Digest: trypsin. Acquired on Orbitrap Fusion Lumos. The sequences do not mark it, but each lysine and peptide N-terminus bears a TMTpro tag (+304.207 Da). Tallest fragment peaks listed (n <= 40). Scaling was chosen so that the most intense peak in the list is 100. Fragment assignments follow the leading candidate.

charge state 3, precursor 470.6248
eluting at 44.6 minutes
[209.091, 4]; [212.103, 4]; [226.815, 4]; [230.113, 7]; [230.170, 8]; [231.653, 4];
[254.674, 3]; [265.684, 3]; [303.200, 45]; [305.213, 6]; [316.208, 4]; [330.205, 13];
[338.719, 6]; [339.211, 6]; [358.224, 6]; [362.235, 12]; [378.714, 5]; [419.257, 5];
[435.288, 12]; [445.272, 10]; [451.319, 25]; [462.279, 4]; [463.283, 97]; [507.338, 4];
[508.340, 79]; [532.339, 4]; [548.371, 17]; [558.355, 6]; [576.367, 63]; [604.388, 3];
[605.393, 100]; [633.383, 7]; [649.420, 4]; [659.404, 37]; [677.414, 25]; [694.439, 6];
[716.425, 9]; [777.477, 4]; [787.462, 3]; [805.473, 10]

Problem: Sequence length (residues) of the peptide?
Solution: The peptide is 8 residues long.

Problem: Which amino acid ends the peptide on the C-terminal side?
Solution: That is lysine (K).

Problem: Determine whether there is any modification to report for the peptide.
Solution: No.

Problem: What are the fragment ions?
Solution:
y1 451.32
y2 508.34
y2(2+) 254.67
y3 605.39
y3(2+) 303.20
b1 362.24
b2 463.28
b3 576.37
b4 677.41
b5 805.47
y4-NH3 716.43
b2-H2O 445.27
b3-H2O 558.36
b4-H2O 659.40
b5-H2O 787.46
a2 435.29
a3 548.37
a4 649.42
a5 777.48
int. TQ-H2O 212.10
int. TQ 230.11
tag ion 305.21

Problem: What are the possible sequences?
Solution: GTLTQPGK (99%)

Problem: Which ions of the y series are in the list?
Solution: y1, y2 and y3.

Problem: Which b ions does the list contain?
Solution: b1, b2, b3, b4 and b5.

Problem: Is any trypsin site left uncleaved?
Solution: No site was missed.